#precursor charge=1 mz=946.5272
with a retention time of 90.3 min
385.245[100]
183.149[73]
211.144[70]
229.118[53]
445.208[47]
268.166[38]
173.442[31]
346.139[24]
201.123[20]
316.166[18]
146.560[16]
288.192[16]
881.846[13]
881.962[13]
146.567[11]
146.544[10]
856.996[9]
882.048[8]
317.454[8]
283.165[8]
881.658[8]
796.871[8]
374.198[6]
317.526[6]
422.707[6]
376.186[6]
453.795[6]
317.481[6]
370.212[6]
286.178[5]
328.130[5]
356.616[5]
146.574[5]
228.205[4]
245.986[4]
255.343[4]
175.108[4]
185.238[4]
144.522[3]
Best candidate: VEFSVPLGV (0.99)
Elemental formula: C45H71N9O13 | Theoretical neutral mass: 945.5171 Da | Error: +2.9 ppm | Bond coverage: 5 of 8 | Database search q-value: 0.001 | Protein: Cytochrome P450 1A1 (CYP1A1, P04798)
Fragment ions:
175.108 → y2
201.123 → a2
229.118 → b2
268.166 → int(PLG)
288.192 → y3
376.186 → b3
385.245 → y4
445.208 → b4-18

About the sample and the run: Taxon: Homo sapiens. Protease: none. The peptides were measured on Orbitrap Fusion.